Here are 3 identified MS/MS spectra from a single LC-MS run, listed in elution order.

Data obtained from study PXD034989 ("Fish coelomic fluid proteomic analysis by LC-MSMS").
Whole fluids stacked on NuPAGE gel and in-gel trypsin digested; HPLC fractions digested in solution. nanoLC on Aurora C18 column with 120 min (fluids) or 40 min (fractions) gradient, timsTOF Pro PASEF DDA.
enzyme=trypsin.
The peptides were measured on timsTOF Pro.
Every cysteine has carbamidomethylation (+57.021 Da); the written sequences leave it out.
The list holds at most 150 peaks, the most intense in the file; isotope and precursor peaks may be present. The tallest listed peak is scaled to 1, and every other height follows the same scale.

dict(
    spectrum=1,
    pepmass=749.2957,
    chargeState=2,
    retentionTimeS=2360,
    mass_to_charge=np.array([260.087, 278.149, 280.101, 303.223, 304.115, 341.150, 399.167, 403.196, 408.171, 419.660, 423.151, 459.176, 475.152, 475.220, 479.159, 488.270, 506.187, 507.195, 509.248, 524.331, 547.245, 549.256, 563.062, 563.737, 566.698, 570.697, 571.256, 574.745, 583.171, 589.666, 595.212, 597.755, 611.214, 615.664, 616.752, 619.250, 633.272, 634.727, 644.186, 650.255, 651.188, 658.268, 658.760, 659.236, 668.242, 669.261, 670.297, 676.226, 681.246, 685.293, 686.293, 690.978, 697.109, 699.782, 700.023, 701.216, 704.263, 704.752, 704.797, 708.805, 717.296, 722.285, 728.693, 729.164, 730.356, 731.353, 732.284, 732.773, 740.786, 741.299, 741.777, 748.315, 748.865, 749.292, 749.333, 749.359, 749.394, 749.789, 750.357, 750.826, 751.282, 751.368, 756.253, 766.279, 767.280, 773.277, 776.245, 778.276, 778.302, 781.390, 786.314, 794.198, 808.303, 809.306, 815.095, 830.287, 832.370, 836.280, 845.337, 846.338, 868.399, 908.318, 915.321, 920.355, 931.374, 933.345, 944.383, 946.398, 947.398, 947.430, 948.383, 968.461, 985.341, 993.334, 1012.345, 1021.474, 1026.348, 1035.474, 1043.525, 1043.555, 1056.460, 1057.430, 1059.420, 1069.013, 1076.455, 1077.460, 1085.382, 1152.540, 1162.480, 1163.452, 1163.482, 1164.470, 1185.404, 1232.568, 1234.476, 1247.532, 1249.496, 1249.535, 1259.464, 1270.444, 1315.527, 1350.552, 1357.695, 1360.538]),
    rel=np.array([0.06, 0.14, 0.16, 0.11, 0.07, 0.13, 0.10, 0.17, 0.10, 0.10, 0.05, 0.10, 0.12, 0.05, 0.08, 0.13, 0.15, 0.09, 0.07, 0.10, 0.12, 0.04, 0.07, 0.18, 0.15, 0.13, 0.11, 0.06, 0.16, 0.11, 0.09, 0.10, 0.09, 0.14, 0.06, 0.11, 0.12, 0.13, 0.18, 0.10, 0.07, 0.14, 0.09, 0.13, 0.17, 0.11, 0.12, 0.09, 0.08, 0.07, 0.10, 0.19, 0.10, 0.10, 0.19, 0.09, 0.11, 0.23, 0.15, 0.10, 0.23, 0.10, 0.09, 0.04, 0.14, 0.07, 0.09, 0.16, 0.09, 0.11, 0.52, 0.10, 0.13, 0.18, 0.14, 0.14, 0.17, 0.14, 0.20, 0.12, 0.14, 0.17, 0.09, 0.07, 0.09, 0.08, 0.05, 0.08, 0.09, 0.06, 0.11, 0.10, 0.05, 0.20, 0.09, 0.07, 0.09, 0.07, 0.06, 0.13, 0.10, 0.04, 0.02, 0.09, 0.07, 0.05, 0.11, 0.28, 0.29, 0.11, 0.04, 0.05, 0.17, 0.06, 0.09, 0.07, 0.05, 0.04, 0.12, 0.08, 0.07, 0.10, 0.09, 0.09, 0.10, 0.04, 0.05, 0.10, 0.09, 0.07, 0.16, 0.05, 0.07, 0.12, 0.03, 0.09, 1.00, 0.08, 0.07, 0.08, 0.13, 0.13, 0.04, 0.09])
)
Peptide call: M[+15.9949]TSSENFDEYMK (confidence 99%)
Explained peaks: 278.15 is y2, 408.17 is y6-NH3 2+, 423.15 is b4, 616.75 is y10-NH3 2+, 685.29 is y5, 717.30 is parent-CH4SO 2+, 740.79 is parent-NH3 2+, 832.37 is y6, 946.40 is y7, 947.40 is y7 iso1, 1057.43 is y8-H2O, 1162.48 is y9, 1249.50 is y10, 1350.55 is y11

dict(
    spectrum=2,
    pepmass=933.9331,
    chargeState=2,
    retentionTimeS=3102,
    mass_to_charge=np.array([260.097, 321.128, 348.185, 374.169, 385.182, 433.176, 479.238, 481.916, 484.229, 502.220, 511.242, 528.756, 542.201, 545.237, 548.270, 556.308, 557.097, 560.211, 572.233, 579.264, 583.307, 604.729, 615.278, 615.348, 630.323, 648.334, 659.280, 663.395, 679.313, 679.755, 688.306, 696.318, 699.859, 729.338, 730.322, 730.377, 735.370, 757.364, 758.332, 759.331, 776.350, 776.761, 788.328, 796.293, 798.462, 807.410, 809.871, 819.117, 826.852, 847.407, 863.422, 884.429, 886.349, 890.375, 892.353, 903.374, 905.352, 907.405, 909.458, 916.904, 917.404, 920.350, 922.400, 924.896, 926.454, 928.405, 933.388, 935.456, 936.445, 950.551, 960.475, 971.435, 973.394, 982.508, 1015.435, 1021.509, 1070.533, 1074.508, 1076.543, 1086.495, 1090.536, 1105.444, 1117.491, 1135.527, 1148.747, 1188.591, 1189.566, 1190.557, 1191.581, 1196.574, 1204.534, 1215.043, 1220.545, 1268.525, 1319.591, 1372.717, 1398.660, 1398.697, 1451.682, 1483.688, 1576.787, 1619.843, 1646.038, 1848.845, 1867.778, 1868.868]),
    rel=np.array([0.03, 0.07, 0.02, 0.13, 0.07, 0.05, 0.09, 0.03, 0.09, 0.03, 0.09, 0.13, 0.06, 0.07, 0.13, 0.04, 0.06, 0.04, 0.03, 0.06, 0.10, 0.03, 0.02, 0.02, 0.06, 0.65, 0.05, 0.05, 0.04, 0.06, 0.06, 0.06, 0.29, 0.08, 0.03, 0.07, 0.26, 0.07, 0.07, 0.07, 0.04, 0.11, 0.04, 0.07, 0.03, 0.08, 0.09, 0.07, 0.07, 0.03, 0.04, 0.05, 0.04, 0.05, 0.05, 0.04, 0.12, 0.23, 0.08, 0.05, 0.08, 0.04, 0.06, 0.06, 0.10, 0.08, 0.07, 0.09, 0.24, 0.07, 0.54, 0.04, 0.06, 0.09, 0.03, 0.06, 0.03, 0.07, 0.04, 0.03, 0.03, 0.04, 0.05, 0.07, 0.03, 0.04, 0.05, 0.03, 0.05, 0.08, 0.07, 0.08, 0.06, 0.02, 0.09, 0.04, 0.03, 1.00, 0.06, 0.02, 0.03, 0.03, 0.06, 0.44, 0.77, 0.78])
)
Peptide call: TFVEAMNNPQSPEFQK (confidence 99%)
Explained peaks: 348.19 is b3, 374.17 is int(PEF), 528.76 is y9-H2O 2+, 548.27 is b5, 630.32 is y5-H2O, 648.33 is y5, 679.31 is b6, 735.37 is y6, 809.87 is y14 2+, 863.42 is y7, 890.38 is b8-NH3, 907.41 is b8, 960.48 is y8, 1074.51 is y9, 1319.59 is y11

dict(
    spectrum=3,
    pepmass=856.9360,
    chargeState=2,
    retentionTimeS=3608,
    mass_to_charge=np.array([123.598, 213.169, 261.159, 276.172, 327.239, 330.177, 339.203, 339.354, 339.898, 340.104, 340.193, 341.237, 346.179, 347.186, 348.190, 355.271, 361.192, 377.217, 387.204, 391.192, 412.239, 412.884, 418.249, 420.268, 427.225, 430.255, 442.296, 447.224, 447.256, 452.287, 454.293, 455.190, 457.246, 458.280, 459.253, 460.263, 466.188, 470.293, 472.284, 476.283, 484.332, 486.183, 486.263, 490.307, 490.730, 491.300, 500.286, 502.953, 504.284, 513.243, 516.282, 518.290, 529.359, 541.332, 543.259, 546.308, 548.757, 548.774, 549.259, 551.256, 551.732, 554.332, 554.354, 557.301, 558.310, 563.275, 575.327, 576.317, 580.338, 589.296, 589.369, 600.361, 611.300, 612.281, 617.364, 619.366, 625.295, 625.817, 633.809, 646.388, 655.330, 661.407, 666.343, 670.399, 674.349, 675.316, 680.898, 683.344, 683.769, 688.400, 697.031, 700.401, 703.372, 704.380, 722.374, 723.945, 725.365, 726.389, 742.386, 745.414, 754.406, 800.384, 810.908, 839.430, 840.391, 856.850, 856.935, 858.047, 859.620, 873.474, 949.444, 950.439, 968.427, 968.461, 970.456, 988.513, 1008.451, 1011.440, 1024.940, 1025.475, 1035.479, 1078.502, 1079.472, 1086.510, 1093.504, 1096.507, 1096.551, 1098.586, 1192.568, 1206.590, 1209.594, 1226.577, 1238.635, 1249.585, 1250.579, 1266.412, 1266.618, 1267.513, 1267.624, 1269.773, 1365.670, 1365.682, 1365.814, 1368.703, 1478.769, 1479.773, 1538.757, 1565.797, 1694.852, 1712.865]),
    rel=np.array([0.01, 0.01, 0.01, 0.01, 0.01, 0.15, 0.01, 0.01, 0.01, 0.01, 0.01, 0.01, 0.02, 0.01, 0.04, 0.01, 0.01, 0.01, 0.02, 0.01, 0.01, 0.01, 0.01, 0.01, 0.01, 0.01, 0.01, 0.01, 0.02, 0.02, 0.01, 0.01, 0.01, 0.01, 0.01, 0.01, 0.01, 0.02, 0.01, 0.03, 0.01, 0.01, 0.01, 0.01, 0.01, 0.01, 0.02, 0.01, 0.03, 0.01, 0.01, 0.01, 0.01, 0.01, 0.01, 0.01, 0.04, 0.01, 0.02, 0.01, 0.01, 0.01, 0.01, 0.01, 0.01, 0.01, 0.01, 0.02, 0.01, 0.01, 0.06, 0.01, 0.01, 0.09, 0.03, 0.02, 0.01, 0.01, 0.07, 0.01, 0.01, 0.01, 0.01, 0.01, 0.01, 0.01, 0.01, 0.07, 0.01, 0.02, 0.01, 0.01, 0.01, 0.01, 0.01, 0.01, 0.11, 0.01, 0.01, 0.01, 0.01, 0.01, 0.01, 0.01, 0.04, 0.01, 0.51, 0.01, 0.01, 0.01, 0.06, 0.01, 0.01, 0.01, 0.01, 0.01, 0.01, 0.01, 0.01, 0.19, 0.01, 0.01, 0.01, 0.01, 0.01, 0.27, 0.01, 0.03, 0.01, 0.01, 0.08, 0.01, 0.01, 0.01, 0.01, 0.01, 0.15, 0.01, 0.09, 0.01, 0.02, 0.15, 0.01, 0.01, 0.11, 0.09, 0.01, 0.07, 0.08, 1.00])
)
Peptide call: FSLVGIAGQDLHEGNR (confidence 99%)
Explained peaks: 330.18 is b3-H2O, 346.18 is y3, 348.19 is b3, 447.26 is b4, 476.28 is a5, 486.26 is b5-H2O, 504.28 is b5, 513.24 is y9 2+, 548.76 is y10 2+, 549.26 is y10 2+ iso1, 589.37 is a6, 612.28 is y5, 617.36 is b6, 625.30 is y12-NH3 2+, 633.81 is y12 2+, 683.34 is y13 2+, 688.40 is b7, 725.37 is y6, 745.41 is b8, 840.39 is y7, 856.94 is parent 2+, 873.47 is b9, 988.51 is b10, 1008.45 is y9-NH3, 1025.48 is y9, 1078.50 is y10-H2O, 1079.47 is y10-NH3, 1096.51 is y10, 1192.57 is y11-NH3, 1209.59 is y11, 1238.64 is b12, 1249.59 is y12-NH3, 1250.58 is y12-NH3 iso1, 1266.62 is y12, 1267.62 is y12 iso1, 1365.68 is y13, 1478.77 is y14, 1479.77 is y14 iso1, 1538.76 is b15, 1565.80 is y15, 1712.87 is parent